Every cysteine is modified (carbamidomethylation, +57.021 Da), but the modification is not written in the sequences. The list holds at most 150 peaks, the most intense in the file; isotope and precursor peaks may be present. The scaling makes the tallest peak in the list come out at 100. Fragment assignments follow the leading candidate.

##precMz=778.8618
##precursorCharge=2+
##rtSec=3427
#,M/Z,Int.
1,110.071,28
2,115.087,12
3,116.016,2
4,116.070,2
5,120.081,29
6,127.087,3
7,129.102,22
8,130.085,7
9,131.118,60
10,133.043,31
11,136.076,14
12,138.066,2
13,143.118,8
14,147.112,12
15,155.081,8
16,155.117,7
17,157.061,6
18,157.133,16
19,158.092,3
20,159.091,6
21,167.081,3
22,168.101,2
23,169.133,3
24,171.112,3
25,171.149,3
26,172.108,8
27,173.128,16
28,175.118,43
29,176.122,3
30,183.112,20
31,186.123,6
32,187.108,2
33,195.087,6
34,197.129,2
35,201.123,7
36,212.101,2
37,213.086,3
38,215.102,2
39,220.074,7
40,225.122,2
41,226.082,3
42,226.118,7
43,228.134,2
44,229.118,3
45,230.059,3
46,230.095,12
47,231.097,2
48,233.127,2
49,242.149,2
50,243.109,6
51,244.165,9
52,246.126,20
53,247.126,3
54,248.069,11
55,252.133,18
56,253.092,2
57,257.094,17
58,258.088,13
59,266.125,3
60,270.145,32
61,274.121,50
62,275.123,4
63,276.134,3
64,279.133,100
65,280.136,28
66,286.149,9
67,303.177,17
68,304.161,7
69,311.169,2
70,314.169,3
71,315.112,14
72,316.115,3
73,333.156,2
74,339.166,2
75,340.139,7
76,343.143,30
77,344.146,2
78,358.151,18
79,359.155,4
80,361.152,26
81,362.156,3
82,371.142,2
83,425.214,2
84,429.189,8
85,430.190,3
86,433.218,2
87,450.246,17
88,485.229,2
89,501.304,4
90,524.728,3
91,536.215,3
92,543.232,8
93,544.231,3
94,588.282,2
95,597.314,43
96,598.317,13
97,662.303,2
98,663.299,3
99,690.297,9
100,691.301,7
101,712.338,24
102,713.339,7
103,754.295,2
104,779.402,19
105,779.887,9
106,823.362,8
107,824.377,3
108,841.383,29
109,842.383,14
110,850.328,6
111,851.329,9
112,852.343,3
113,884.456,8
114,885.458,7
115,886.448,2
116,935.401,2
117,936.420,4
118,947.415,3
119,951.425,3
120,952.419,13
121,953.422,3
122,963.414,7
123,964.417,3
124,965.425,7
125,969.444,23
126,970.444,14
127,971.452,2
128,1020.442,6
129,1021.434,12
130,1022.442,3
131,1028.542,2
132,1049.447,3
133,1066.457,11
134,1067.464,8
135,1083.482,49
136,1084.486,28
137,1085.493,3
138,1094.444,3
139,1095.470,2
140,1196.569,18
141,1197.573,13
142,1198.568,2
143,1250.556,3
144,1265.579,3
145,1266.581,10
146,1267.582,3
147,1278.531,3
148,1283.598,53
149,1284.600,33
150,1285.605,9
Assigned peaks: y1 +R = 175.118 | y2 +Q = 303.177 | y3 +F = 450.246 | y4 +F = 597.314 | y5 +D = 712.338 | y6 +E = 841.383 | y7 +Q = 969.444 | y7 2+ = 485.229 | y8 +N = 1083.482 | y9 +L = 1196.569 | y10 +S = 1283.598 | b2 +LC = 274.121 | b3 +S = 361.152 | b5 +LN = 588.282 | y1-NH3 = 158.092 | y2-NH3 = 286.149 | y3-NH3 = 433.218 | y6-H2O = 823.362 | y7-H2O = 951.425 | y7-NH3 = 952.419 | y8-NH3 = 1066.457 | y10-H2O = 1265.579 | y10-NH3 = 1266.581 | b3-H2O = 343.143 | a2 = 246.126 | a3 = 333.156 | int. SL-CO = 173.128 | int. SL-H2O = 183.112 | int. SL = 201.123 | int. CS-CO = 220.074 | int. LN = 228.134 | int. CS-H2O = 230.059 | int. NQ = 243.109 | int. CS = 248.069 | int. FQ = 276.134 | imm(F) = 120.081 | imm(C(cam)) = 133.043 | y1 13C = 176.122 | a2 13C = 247.126 | b2 13C = 275.123 | b3-H2O 13C = 344.146 | b3 13C = 362.156 | y4 13C = 598.317 | y5 13C = 713.339 | y6 13C = 842.383 | y7-NH3 13C = 953.422 | y7 13C = 970.444 | y7 13C2 = 971.452 | y8-NH3 13C = 1067.464 | y8 13C = 1084.486 | y8 13C2 = 1085.493 | y9 13C = 1197.573 | y9 13C2 = 1198.568 | y10-NH3 13C = 1267.582 | y10 13C = 1284.600 | y10 13C2 = 1285.605
Candidate: LCSLNQEDFFQR
Match confidence: high, 99%
Mods: only the fixed ones; Formula: C67H101N19O22S; Monoisotopic mass: 1555.7089 Da; Error: +0.1 ppm; Explained intensity: 51%; Bonds covered: 10 of 11; From protein: GA-binding protein alpha chain (GABPA, Q06546); Position in protein: 222-233; Observed mass: 1555.709 Da; Order not fixed by the main ion series: L1-C2

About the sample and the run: This sample is of Homo sapiens origin. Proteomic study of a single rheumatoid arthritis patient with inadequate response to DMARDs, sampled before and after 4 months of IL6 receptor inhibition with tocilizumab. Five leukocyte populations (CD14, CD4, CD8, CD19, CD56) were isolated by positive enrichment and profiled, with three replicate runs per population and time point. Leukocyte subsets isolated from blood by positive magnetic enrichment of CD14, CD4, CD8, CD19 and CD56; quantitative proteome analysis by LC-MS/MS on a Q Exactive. The sample: clinical group: rheumatoid arthritis; material: CD8+ T cells; treatment: tocilizumab; time: 4 months; method: LC-MS/MS Q Exactive. The fragments were produced by HCD.